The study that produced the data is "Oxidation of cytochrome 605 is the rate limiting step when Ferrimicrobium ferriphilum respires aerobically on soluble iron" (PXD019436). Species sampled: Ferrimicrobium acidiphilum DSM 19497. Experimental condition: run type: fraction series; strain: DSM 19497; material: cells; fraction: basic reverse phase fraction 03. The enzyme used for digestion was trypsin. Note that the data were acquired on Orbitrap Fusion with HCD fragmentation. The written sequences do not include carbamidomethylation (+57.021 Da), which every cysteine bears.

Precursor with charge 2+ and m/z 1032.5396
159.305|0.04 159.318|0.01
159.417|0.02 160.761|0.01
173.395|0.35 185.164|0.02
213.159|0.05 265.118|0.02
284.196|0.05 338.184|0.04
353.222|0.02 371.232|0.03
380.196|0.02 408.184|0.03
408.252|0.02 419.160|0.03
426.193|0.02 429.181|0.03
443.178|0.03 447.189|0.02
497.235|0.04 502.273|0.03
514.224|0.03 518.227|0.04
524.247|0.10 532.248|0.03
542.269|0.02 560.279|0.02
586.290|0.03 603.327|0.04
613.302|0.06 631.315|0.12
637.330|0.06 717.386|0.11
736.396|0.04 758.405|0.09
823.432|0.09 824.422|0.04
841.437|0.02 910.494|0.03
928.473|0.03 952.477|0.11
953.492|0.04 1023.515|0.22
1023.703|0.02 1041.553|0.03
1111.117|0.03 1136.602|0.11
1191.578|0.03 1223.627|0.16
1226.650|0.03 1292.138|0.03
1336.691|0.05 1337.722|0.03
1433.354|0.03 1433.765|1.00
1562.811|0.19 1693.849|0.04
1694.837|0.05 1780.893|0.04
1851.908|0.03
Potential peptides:
* VLASMEPLSLAESVLGQ[Deamidated]YR (prob. 0.98)
PTMs: deamidation on Q17
Chemical formula: C91H150N22O30S
Calculated mass: 2063.0609 Da
Precursor error: +1.8 ppm
Cleavages seen: 15 of 18
Source protein: Glucose-6-phosphate 1-dehydrogenase (zwf1, A0A0D8FXE6)
Protein positions: 256-274
Taxon: Ferrimicrobium acidiphilum
Measured neutral mass: 2063.065 Da
Order taken from the database: V1-L2, G16-Q17, Y18-R19
Marked peaks:
a(2)	185.164
b(2)	213.159
b(3)	284.196
y(2)	338.184
b(4)-H2O	353.222
b(4)	371.232
int. ASME	419.160
b(5)	502.273
y(4)	524.247
y(10)-NH3++	560.279
b(6)-H2O	613.302
b(6)	631.315
y(5)	637.330
y(13)++	717.386
y(6)	736.396
y(7)	823.432
b(8)	841.437
b(9)	928.473
y(8)	952.477
y(9)	1023.515
b(10)	1041.553
y(10)	1136.602
y(11)	1223.627
y(12)	1336.691
y(13)	1433.765
y(14)	1562.811
y(15)	1693.849
y(16)	1780.893
y(17)	1851.908